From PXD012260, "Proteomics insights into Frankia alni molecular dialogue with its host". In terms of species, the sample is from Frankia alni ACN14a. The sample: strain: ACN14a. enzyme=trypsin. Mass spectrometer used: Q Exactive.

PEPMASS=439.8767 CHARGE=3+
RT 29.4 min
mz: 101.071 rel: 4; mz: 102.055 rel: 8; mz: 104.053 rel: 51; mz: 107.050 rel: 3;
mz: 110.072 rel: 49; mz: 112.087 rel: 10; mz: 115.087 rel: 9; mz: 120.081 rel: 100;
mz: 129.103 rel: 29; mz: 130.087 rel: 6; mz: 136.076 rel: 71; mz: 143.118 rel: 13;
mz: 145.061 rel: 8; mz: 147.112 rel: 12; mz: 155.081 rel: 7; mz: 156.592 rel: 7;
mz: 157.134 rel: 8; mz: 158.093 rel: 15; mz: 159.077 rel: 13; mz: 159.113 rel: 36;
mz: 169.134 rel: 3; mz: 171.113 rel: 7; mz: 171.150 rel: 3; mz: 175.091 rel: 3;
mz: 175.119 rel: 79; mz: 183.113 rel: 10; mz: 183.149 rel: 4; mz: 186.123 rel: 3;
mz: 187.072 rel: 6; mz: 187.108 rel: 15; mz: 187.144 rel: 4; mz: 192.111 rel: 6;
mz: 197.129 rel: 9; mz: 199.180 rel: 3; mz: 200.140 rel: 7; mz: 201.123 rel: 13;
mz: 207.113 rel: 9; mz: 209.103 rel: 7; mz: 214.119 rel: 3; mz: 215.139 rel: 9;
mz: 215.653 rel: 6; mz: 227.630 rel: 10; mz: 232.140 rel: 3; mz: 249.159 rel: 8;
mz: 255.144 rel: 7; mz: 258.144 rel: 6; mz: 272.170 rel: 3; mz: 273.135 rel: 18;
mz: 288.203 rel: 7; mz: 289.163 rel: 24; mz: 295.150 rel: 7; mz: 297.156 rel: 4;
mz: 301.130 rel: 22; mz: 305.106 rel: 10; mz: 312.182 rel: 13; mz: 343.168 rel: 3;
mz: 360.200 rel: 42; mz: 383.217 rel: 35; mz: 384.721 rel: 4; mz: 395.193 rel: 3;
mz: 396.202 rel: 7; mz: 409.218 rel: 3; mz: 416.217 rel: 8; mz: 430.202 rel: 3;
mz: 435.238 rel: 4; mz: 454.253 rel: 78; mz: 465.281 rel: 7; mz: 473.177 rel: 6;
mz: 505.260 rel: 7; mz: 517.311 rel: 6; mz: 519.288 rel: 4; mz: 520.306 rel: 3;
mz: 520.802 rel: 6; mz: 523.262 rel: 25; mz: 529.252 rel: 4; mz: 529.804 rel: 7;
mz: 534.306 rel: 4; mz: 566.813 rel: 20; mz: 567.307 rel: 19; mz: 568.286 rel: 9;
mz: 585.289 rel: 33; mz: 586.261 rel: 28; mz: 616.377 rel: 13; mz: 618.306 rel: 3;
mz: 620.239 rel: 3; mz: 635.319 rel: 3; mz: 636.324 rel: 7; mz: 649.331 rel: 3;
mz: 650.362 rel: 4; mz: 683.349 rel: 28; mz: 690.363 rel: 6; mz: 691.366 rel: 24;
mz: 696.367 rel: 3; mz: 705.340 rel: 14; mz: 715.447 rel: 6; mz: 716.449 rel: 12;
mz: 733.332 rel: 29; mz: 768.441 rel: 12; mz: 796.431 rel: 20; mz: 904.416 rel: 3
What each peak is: 175.12 -> y(1) +R, 312.18 -> y(2) +H, 156.59 -> y(2)++, 383.22 -> y(3) +A, 192.11 -> y(3)++, 454.25 -> y(4) +A, 227.63 -> y(4)++, 585.29 -> y(5) +M, 395.19 -> y(7)++ +GF, 904.42 -> y(8) +D, 301.13 -> b(2) +HY, 586.26 -> b(5) +IDG, 733.33 -> b(6) +F, 158.09 -> y(1)-NH3, 295.15 -> y(2)-NH3, 396.20 -> b(3)-H2O, 273.14 -> a(2), 705.34 -> a(6), 209.10 -> internal AH, 104.05 -> M immonium, 110.07 -> H immonium, 112.09 -> R-NH3 immonium, 120.08 -> F immonium, 136.08 -> Y immonium
Match: HYIDGFMAAHR - confident
Modified residues: none
Chemical formula: C59H84N18O15S
Error: -0.1 ppm
Share of listed intensity explained: 50%
Backbone bonds with an ion: 9 of 10
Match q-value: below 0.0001
From protein: Methyltransferase (FRAAL4484, Q0RHA5)
Position in protein: 27-37
Organism: Frankia alni
Order not fixed by the main ion series: H1-Y2